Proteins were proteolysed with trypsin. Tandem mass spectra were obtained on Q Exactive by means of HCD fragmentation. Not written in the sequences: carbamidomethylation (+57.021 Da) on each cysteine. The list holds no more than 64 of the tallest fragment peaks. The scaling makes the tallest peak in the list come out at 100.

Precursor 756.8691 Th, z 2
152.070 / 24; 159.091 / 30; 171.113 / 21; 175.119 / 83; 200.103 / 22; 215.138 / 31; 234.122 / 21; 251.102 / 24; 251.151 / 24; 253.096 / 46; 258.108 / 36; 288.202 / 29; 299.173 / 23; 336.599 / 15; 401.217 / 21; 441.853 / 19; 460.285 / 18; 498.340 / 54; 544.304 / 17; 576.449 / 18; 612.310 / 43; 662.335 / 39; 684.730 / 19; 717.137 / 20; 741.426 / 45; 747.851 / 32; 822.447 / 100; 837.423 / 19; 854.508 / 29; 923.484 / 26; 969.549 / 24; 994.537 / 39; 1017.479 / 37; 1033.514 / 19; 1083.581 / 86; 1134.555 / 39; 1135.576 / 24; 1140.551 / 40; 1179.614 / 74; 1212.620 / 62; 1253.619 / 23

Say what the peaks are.
175.119 -> y1 +R, 401.217 -> y3 +PE, 612.310 -> y5 +PN, 822.447 -> y7 +PI, 923.484 -> y8 +T, 994.537 -> y9 +A, 1179.614 -> y11 +GQ, 837.423 -> b8-CH4SO, 159.091 -> immonium W

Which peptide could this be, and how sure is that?
WM(ox)GQATPIPNPER
Certainty: high, 98%

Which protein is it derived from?
Isocitrate dehydrogenase [NADP] (icd, O67480), residues 143 to 155.

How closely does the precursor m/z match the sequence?
The expected m/z is 756.8668, making the error +3.0 ppm.

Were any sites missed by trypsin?
There are none.

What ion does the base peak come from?
The annotation at m/z 822.447 is y7, which stands for the last 7 residues (PIPNPER), charge 1+.